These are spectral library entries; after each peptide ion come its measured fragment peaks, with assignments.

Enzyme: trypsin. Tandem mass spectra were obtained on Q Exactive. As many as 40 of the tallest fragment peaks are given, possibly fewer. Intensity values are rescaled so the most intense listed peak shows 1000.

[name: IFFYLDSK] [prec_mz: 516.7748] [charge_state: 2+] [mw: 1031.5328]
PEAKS
101.11 18 (immonium K)
102.06 11
120.08 1000 (immonium F)
129.10 233 (y1-H2O)
130.09 55 (y1-NH3)
132.10 16
136.08 263 (immonium Y)
143.12 12
147.11 107 (y1)
157.06 15
169.13 11
175.12 36
197.13 12
199.11 12
205.10 36
216.13 88 (y2-H2O)
229.12 34 (int(LD))
233.17 327 (a2)
234.15 365 (y2)
249.16 103 (int(YL-CO))
261.16 76 (b2)
267.15 137 (int(FF-CO))
277.16 22 (int(YL))
283.14 260 (int(FY-CO))
295.14 161 (int(FF))
311.14 173 (int(FY))
331.16 23 (y3-H2O)
349.17 166 (y3)
384.40 12
392.18 50 (int(YLD))
444.25 13 (y4-H2O)
458.21 31 (int(FFY))
462.26 144 (y4)
472.25 27
486.23 16
555.60 16
625.32 131 (y5)
675.48 18
772.38 71
934.38 20
Assignment confidence: 0.99